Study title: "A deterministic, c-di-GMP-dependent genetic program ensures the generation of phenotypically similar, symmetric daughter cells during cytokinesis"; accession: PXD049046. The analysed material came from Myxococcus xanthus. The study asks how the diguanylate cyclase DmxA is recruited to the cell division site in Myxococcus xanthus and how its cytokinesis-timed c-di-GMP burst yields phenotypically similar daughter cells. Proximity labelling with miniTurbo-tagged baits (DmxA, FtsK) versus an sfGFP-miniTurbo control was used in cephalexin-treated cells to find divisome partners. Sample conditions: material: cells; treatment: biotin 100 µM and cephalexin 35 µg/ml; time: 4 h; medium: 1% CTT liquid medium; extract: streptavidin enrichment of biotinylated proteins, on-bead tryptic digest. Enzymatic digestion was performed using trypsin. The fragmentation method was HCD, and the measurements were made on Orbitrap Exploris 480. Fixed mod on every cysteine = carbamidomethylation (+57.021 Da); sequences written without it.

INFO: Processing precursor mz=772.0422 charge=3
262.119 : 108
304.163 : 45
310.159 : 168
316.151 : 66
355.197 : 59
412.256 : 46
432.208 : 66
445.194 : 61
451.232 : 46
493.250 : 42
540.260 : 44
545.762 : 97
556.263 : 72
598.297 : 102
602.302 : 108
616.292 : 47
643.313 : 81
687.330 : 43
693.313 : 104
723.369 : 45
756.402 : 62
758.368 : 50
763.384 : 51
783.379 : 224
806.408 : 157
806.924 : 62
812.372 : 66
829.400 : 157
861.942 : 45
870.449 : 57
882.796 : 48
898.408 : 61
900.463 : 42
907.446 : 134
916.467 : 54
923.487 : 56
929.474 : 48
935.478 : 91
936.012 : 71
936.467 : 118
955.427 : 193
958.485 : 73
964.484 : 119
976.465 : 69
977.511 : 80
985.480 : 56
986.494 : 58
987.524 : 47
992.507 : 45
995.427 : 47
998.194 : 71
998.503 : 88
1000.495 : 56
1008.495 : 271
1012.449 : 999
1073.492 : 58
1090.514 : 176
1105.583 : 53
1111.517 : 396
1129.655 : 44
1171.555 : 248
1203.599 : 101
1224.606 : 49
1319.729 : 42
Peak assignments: no assignments
Proposed sequence: unassigned